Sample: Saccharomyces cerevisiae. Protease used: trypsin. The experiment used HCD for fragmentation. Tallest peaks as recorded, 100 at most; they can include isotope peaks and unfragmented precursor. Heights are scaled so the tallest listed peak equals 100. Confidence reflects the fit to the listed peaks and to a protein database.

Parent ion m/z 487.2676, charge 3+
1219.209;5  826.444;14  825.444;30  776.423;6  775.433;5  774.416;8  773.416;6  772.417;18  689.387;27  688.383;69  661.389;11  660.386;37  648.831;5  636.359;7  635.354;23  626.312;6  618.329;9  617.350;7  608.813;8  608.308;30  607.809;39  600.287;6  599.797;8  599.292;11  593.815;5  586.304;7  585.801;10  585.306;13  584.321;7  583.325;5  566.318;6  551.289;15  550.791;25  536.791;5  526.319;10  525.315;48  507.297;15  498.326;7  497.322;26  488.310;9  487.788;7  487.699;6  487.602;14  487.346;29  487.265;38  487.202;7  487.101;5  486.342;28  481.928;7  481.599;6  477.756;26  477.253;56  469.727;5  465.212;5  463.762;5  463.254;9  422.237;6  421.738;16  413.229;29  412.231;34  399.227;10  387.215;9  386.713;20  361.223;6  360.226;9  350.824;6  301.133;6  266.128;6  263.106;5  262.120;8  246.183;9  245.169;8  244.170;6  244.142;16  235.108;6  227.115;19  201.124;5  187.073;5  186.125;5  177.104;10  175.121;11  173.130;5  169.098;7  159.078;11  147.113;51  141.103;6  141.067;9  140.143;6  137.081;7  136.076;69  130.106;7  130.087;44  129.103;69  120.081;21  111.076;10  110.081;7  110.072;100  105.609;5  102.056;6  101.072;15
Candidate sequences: {"SRPAIYHQFNVK": "99%"}
Modified residues: none; Calculated mass: 1458.7732 Da; Precursor error: +5.3 ppm; Share of listed intensity explained: 76%; Observed mass: 1458.781 Da; Residues whose order the peaks leave open: S1-R2, P3-A4
What each peak is: 147.11 is y1, 246.18 is y2, 360.23 is y3, 507.30 is y4, 635.35 is y5, 772.42 is y6, 386.71 is y6^2, 244.14 is b2, 412.23 is b4, 525.32 is b5, 688.38 is b6, 825.44 is b7, 413.23 is b7^2, 477.25 is b8^2, 550.79 is b9^2, 607.81 is b10^2, 129.10 is y1-H2O, 130.09 is y1-NH3, 618.33 is y5-NH3, 227.12 is b2-NH3, 599.29 is b10-NH3^2, 648.83 is b11-NH3^2, 497.32 is a5, 660.39 is a6, 481.60 is parent-NH3^3, 487.27 is parent^3, 141.10 is int. PA-CO, 169.10 is int. PA, 262.12 is int. FN, 266.13 is int. HQ, 301.13 is int. YH, 101.07 is immonium Q, 110.07 is immonium H, 120.08 is immonium F, 136.08 is immonium Y, 111.08 is immonium H isotope, 130.11 is y1-H2O isotope, 137.08 is immonium Y isotope, 387.22 is y6^2 isotope, 477.76 is b8^2 isotope, 487.60 is parent^3 isotope, 498.33 is a5 isotope, 526.32 is b5 isotope, 551.29 is b9^2 isotope, 599.80 is b10-NH3^2 isotope, 608.31 is b10^2 isotope, 608.81 is b10^2 2nd isotope, 636.36 is y5 isotope, 661.39 is a6 isotope, 689.39 is b6 isotope, 773.42 is y6 isotope, 826.44 is b7 isotope